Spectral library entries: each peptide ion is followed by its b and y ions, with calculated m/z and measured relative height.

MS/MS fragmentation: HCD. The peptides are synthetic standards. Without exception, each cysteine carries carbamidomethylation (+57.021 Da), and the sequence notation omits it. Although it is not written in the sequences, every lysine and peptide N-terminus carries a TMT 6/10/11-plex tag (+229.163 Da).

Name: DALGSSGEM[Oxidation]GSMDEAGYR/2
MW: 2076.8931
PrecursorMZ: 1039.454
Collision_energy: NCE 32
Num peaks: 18
175.119 24 y1
345.197 68 b1
395.204 8 y3
416.234 51 b2
466.241 40 y4
529.318 58 b3
586.340 21 b4
595.283 100 y5
673.372 20 b5
710.310 6 y6
760.404 15 b6
817.425 9 b7
841.351 3 y7
946.468 27 b8
985.404 15 y9
1132.440 5 y10
1483.624 6 b13
1549.589 6 y15

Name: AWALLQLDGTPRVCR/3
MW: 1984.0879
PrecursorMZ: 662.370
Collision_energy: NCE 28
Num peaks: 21
175.119 6 y1
301.207 6 b1
335.150 1 y2
344.190 2 y5++
423.224 100 y7++
434.218 1 y3
480.738 2 y8++
487.287 2 b2
558.324 4 b3
601.309 1 y10++
657.851 3 y11++
671.408 12 b4
714.393 2 y12++
749.912 3 y13++
784.492 7 b5
842.951 5 y14++
845.441 1 y7
905.995 3 b14++
912.550 4 b6
1025.635 1 b7
1140.661 12 b8

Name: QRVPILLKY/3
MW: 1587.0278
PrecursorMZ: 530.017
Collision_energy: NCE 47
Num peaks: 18
182.081 10 y1
257.669 90 b2++
307.203 13 b3++
355.729 30 b4++
358.229 46 b1
468.813 34 b6++
514.330 34 b2
525.355 11 b7++
539.339 100 y2
613.398 15 b3
652.423 74 y3
765.507 56 y4
823.535 25 b5
878.591 11 y5
936.619 33 b6
975.644 28 y6
1049.703 16 b7
1074.712 7 y7

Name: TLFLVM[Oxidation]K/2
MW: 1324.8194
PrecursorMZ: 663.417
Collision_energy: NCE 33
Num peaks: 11
331.218 83 b1
376.276 49 y1
444.302 87 b2
523.311 31 y2
591.370 100 b3
704.454 90 b4
735.464 23 y4
803.523 62 b5
882.532 23 y5
950.558 6 b6
995.616 13 y6

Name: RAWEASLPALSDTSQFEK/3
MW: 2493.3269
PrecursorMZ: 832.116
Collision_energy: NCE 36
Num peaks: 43
322.198 2 b3++
326.697 1 y3++
376.276 70 y1
386.271 6 b1
386.719 11 b4++
422.237 8 b5++
457.308 3 b2
465.753 53 b6++
505.318 72 y2
522.295 65 b7++
570.822 51 b8++
606.340 98 b9++
643.388 6 b3
652.387 100 y3
662.882 30 b10++
706.398 13 b11++
726.383 6 y11++
763.912 52 b12++
772.430 14 b4
780.445 36 y4
814.436 15 b13++
826.441 9 y13++
843.467 9 b5
857.952 7 b14++
867.477 58 y5
921.981 6 b15++
930.500 41 b6
968.525 39 y6
995.515 2 b16++
1043.583 72 b7
1060.036 1 b17++
1083.552 27 y7
1140.636 2 b8
1170.584 59 y8
1211.673 31 b9
1283.668 14 y9
1324.757 9 b10
1354.705 10 y10
1411.790 4 b11
1451.758 16 y11
1526.816 13 b12
1627.864 1 b13
1714.896 1 b14

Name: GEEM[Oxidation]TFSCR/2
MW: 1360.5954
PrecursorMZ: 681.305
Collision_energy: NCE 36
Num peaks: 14
175.119 100 y1
287.192 22 b1
335.150 19 y2
416.234 63 b2
422.182 20 y3
545.277 75 b3
569.250 93 y4
670.298 49 y5
692.312 19 b4
793.360 29 b5
817.333 7 y6
940.428 24 b6
946.376 7 y7
1027.460 15 b7

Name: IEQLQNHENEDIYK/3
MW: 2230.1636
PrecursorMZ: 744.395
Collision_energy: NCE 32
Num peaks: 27
343.254 16 b1
376.276 65 y1
472.297 47 b2
539.339 100 y2
546.804 58 b7++
600.355 57 b3
611.325 73 b8++
638.822 25 y8++
652.423 69 y3
668.346 33 b9++
695.844 9 y9++
713.440 52 b4
732.868 37 b10++
767.450 62 y4
790.381 79 b11++
816.415 4 y11++
841.498 72 b5
846.923 16 b12++
896.493 37 y5
928.455 10 b13++
944.966 5 y13++
955.541 99 b6
1010.536 91 y6
1092.600 7 b7
1139.578 55 y7
1276.637 6 y8
1390.680 4 y9

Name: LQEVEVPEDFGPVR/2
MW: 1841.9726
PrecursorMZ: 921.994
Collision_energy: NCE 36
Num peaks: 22
175.119 14 y1
343.254 28 b1
371.240 3 y3
428.262 5 y4
471.313 19 b2
575.330 100 y5
600.355 32 b3
690.357 12 y6
699.424 17 b4
828.466 58 b5
916.452 26 y8
927.535 45 b6
1015.521 16 y9
1144.563 13 y10
1153.630 3 b8
1243.632 13 y11
1268.657 20 b9
1372.674 10 y12
1415.726 2 b10
1472.747 4 b11
1500.733 14 y13
1668.868 3 b13

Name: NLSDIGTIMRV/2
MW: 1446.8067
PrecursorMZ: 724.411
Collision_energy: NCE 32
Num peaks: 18
118.086 2 y1
274.187 3 y2
344.213 27 b1
405.228 4 y3
457.297 16 b2
544.329 7 b3
659.356 100 b4
665.871 29 b10++
676.381 13 y6
772.440 11 b5
789.465 97 y7
829.462 9 b6
904.492 6 y8
930.509 19 b7
991.524 16 y9
1043.593 12 b8
1104.608 14 y10
1174.634 6 b9

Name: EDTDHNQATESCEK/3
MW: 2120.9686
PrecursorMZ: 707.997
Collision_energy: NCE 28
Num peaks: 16
376.276 11 y1
414.190 22 b5++
471.212 33 b6++
505.318 11 y2
535.241 78 b7++
570.760 100 b8++
621.283 33 b9++
665.349 22 y3
685.805 56 b10++
690.314 11 b4
729.321 22 b11++
752.381 56 y4
827.373 22 b5
881.424 33 y5
982.471 56 y6
1053.508 22 y7

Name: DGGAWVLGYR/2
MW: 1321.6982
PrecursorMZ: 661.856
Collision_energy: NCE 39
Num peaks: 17
175.119 82 y1
338.182 5 y2
345.197 41 b1
395.204 14 y3
402.219 9 b2
459.240 9 b3
508.288 14 y4
530.277 68 b4
607.356 14 y5
716.357 100 b5
793.436 14 y6
815.425 64 b6
921.494 9 y8
928.509 18 b7
978.516 73 y9
985.530 18 b8
1148.594 9 b9

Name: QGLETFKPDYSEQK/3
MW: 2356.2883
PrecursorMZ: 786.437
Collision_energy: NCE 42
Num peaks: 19
120.081 12 imm(F)
358.229 100 b1
376.276 86 y1
415.250 81 b2
504.334 58 y2
528.334 60 b3
548.280 6 y7++
631.879 22 b7++
633.377 25 y3
657.377 86 b4
720.409 36 y4
726.909 6 y8++
737.919 40 b9++
758.425 50 b5
819.451 8 b10++
883.472 53 y5
905.493 43 b6
998.499 12 y6
1095.552 64 y7